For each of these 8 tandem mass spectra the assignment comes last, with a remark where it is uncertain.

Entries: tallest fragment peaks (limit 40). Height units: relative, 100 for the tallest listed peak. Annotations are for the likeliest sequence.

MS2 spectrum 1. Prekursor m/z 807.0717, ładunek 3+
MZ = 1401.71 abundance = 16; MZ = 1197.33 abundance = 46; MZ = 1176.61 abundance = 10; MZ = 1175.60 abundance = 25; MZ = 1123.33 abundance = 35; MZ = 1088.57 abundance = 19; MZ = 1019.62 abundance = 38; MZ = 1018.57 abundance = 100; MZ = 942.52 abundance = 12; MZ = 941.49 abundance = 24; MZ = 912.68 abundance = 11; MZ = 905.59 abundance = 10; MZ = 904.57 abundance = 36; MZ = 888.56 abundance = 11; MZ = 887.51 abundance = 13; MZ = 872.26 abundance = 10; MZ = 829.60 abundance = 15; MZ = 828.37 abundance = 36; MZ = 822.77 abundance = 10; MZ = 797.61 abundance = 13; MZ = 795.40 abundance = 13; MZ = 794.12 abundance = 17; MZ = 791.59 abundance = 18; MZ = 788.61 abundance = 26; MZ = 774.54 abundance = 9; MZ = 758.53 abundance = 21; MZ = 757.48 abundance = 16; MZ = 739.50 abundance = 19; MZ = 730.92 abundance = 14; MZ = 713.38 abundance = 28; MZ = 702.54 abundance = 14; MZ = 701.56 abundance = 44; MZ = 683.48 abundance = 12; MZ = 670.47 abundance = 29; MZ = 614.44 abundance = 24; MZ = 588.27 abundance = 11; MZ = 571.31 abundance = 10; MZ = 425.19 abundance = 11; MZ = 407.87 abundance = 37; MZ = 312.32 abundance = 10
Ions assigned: 312.32 -> y2; 425.19 -> y3; 571.31 -> b3; 588.27 -> y9++; 670.47 -> b4; 701.56 -> y11++; 713.38 -> y5; 730.92 -> b11-H2O++; 739.50 -> b5-H2O; 757.48 -> b5; 758.53 -> y12++; 828.37 -> y6; 887.51 -> b6-NH3; 904.57 -> b6; 905.59 -> b6 iso1; 941.49 -> y7; 942.52 -> y7 iso1; 1018.57 -> b7; 1019.62 -> b7 iso1; 1088.57 -> y8; 1123.33 -> b17++; 1175.60 -> y9; 1176.61 -> y9 iso1; 1401.71 -> y11
Sequences that fit:
* (tmt)-NLNVSFNPESFLDC(cam)QIHR	99%
Modified residues: a TMT 6/10/11-plex tag on the N-terminus and carbamidomethylation on C14 | Matched intensity: 67% | Species: Homo sapiens | Measured neutral mass: 2418.193 Da

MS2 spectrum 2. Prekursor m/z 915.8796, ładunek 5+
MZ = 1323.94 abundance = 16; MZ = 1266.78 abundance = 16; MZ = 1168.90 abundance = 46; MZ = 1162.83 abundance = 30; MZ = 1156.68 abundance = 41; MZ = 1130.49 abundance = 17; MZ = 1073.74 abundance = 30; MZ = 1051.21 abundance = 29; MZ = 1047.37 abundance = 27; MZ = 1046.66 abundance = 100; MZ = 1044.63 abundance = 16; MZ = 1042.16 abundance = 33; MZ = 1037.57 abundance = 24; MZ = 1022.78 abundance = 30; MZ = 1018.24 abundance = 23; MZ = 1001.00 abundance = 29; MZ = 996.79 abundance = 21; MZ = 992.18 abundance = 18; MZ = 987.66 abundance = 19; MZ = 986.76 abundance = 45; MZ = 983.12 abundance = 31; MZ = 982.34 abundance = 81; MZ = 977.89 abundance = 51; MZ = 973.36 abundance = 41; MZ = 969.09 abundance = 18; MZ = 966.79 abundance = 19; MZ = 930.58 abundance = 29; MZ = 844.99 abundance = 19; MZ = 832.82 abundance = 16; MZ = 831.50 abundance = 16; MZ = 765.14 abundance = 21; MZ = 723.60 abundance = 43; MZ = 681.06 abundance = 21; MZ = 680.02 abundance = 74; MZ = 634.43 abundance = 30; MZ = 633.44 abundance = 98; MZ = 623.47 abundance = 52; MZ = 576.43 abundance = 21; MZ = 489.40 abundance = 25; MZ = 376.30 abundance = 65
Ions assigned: 376.30 -> y1; 489.40 -> y2; 576.43 -> y3; 623.47 -> b9++; 633.44 -> y4; 634.43 -> y4 iso1; 680.02 -> b10++; 831.50 -> b5; 930.58 -> b6; 1022.78 -> y17++; 1073.74 -> y8; 1266.78 -> b20++
Sequences that fit:
* (tmt)-NNIEMVEEGISTC(cam)ENLQDLLLSSNSLQQLPETIGSLK(tmt)	60%
* something else	40%
Measured neutral mass: 4574.362 Da

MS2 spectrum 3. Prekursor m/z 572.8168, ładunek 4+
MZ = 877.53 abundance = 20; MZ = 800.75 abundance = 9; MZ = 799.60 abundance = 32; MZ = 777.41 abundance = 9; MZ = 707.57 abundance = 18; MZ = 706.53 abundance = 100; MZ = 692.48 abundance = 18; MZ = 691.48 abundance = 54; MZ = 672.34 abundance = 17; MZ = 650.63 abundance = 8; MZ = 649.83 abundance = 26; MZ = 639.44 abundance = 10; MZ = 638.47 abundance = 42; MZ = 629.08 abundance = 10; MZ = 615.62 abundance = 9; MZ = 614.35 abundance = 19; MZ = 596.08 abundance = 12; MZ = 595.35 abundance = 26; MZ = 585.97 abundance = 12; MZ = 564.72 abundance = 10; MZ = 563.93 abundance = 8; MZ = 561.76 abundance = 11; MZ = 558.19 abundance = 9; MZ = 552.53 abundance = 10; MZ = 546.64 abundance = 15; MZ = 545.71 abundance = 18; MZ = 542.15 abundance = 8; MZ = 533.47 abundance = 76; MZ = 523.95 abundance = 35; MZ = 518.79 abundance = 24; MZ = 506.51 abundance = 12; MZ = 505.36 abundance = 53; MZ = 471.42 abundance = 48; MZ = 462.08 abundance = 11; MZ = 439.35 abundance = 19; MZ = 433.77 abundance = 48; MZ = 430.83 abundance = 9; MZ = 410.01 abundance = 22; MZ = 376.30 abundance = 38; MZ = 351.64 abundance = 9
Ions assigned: 376.30 -> y1; 433.77 -> b7+++; 471.42 -> b8+++; 505.36 -> y2; 506.51 -> y2 iso1; 533.47 -> b9+++; 614.35 -> b6++; 638.47 -> b11+++; 649.83 -> b7++; 691.48 -> y3; 692.48 -> y3 iso1; 706.53 -> b8++; 799.60 -> b9++; 877.53 -> y4
Sequences that fit:
* (tmt)-K(tmt)DWSDHALWWEK(tmt)	99%
Modified residues: a TMT 6/10/11-plex tag on the N-terminus, a TMT 6/10/11-plex tag on K1 and a TMT 6/10/11-plex tag on K12 | Matched intensity: 62% | Species: Homo sapiens | Measured neutral mass: 2287.238 Da

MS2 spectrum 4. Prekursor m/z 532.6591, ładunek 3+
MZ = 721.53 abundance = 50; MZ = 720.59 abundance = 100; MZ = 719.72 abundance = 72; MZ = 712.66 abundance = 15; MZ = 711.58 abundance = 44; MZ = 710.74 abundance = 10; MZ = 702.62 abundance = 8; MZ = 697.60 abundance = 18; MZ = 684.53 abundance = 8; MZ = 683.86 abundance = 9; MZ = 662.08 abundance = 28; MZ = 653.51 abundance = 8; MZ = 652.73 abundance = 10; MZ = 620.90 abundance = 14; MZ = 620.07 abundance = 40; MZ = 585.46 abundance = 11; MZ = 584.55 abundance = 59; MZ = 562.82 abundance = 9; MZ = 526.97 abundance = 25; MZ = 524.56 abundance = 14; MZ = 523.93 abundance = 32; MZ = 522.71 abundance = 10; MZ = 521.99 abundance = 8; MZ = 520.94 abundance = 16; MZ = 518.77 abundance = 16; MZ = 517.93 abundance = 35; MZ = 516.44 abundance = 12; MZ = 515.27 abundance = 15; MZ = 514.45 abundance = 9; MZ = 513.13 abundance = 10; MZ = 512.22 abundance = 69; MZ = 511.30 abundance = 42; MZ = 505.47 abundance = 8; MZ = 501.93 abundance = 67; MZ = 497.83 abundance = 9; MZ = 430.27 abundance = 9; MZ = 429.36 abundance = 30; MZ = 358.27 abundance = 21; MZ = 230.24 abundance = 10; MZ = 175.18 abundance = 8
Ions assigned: 175.18 -> y1; 358.27 -> b1; 429.36 -> b2; 430.27 -> b2 iso1; 562.82 -> b7++; 584.55 -> y9++; 620.07 -> y10++; 662.08 -> b9++; 702.62 -> b10-H2O++; 711.58 -> b10++
Sequences that fit:
* (tmt)-QAPPSK(tmt)GPTVR	99%
Modified residues: a TMT 6/10/11-plex tag on the N-terminus and a TMT 6/10/11-plex tag on K6 | Matched intensity: 26% | Species: Homo sapiens | Measured neutral mass: 1594.955 Da

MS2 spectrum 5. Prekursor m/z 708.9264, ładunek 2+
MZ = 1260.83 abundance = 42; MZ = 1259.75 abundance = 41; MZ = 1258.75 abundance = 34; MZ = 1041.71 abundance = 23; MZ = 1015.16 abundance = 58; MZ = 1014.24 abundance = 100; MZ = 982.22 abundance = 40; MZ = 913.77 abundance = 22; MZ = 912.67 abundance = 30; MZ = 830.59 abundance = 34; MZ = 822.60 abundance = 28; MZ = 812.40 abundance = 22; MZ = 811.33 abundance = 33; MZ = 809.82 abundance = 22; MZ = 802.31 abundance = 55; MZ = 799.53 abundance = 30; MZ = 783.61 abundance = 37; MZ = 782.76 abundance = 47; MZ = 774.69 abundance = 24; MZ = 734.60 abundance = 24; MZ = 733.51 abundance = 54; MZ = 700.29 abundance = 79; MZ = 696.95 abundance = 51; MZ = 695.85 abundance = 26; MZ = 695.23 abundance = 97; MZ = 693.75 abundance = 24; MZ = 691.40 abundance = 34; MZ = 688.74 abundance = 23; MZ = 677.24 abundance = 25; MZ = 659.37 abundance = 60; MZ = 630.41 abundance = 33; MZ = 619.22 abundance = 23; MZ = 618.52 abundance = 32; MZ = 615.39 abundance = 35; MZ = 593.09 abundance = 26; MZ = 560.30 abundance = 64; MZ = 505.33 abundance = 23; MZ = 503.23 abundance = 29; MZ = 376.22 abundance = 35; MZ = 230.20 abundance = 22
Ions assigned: 376.22 -> y1; 505.33 -> y2; 618.52 -> y3; 799.53 -> b5; 830.59 -> y5; 912.67 -> b6; 913.77 -> b6 iso1; 1041.71 -> b7
Sequences that fit:
* (tmt)-DQNLVIEK(tmt)	95%
Modified residues: a TMT 6/10/11-plex tag on the N-terminus and a TMT 6/10/11-plex tag on K8 | Matched intensity: 15% | Species: Homo sapiens | Measured neutral mass: 1415.838 Da

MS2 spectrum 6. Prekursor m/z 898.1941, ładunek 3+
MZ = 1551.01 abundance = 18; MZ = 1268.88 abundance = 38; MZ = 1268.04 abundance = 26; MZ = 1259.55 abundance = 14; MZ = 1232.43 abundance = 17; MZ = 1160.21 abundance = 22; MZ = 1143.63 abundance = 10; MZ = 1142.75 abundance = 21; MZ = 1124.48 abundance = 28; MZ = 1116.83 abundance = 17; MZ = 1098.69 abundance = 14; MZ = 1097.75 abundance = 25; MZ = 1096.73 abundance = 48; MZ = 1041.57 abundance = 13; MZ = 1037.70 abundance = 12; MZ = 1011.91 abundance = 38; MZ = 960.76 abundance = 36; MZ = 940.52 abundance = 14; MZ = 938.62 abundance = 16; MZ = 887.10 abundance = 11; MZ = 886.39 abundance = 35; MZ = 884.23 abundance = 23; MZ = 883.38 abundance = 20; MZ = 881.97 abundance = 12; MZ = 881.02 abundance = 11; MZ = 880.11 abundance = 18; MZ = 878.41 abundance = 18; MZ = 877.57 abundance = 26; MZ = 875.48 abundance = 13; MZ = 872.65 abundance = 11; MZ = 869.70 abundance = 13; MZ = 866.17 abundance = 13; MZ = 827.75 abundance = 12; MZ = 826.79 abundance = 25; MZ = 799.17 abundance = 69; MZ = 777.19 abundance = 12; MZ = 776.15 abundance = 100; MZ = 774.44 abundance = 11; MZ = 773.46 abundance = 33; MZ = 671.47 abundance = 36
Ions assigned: 671.47 -> b5; 773.46 -> y7; 774.44 -> y7 iso1; 776.15 -> y12++; 799.17 -> b12++; 826.79 -> y13++; 886.39 -> y8; 940.52 -> b8; 960.76 -> b15++; 1011.91 -> y17++; 1041.57 -> b9; 1096.73 -> y10; 1097.75 -> y10 iso1; 1116.83 -> y19++; 1124.48 -> b18++; 1142.75 -> b10; 1143.63 -> b10 iso1; 1551.01 -> y12
Sequences that fit:
* (tmt)-GSSPLPTATTPK(tmt)PLIPTEASIR	99%
Modified residues: a TMT 6/10/11-plex tag on the N-terminus and a TMT 6/10/11-plex tag on K12 | Matched intensity: 61% | Species: Homo sapiens | Measured neutral mass: 2691.560 Da

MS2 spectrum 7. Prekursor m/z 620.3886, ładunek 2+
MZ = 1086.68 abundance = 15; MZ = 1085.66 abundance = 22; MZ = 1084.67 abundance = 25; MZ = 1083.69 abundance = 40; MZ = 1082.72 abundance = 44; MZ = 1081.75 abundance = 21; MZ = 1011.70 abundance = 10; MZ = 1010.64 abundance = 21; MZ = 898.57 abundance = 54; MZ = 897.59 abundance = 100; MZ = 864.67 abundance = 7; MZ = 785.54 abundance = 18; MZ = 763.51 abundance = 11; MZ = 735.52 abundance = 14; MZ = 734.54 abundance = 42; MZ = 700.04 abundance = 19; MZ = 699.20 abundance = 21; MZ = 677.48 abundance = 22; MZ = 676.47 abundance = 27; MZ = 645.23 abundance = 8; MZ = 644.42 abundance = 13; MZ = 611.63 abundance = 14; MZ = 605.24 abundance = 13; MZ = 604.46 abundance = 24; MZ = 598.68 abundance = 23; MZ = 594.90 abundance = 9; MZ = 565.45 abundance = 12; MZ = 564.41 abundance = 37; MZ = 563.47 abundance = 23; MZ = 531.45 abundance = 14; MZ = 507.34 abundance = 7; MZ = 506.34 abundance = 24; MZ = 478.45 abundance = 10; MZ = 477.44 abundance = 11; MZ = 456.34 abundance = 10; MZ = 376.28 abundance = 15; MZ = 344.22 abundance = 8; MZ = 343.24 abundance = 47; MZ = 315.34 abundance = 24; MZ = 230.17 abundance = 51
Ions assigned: 315.34 -> a1; 343.24 -> b1; 376.28 -> y1; 477.44 -> y2; 506.34 -> b2; 507.34 -> b2 iso1; 563.47 -> b3; 564.41 -> y3; 565.45 -> y3 iso1; 611.63 -> precursor-H2O++; 676.47 -> b4; 677.48 -> y4; 734.54 -> y5; 735.52 -> y5 iso1; 763.51 -> b5; 864.67 -> b6; 897.59 -> y6; 898.57 -> y6 iso1
Sequences that fit:
* (tmt)-IYGLSTK(tmt)	99%
Modified residues: a TMT 6/10/11-plex tag on the N-terminus and a TMT 6/10/11-plex tag on K7 | Matched intensity: 53% | Species: Homo sapiens | Measured neutral mass: 1238.763 Da

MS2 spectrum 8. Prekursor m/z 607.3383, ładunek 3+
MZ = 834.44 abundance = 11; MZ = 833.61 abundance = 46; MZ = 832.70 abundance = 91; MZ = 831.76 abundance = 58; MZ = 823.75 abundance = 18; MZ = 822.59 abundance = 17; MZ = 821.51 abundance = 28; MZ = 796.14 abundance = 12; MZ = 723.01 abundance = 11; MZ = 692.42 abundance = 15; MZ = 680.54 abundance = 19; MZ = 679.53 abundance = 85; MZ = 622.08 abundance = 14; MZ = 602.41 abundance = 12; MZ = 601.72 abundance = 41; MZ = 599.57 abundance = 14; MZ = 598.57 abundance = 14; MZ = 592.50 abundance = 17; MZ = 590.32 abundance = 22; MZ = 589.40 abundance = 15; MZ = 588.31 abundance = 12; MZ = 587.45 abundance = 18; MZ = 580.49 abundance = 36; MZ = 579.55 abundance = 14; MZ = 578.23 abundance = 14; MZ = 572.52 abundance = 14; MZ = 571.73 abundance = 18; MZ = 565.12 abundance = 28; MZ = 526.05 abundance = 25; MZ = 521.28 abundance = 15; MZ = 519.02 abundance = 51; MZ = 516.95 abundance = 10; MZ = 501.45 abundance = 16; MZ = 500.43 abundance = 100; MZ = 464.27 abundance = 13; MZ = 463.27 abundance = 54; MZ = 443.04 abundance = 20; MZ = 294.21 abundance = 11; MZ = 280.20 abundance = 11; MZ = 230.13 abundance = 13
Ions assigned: 294.21 -> b1++; 443.04 -> b4++; 463.27 -> y2; 464.27 -> y2 iso1; 500.43 -> b5++; 565.12 -> b6++; 578.23 -> y3; 587.45 -> b1; 601.72 -> precursor-H2O+++; 622.08 -> b7++; 679.53 -> b8++; 692.42 -> y4; 723.01 -> b9++; 821.51 -> y5; 822.59 -> y5 iso1
Sequences that fit:
* (tmt)-K(tmt)PAEDENDSK(tmt)	99%
Modified residues: a TMT 6/10/11-plex tag on the N-terminus, a TMT 6/10/11-plex tag on K1 and a TMT 6/10/11-plex tag on K10 | Matched intensity: 45% | Species: Homo sapiens | Measured neutral mass: 1818.993 Da

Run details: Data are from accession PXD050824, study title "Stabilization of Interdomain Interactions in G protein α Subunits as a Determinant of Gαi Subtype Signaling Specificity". The sample was prepared from Homo sapiens. Protease: trypsin. MS instrument: Orbitrap Fusion | fragmentation: CID. Fragment tolerance: 0.5 m/z.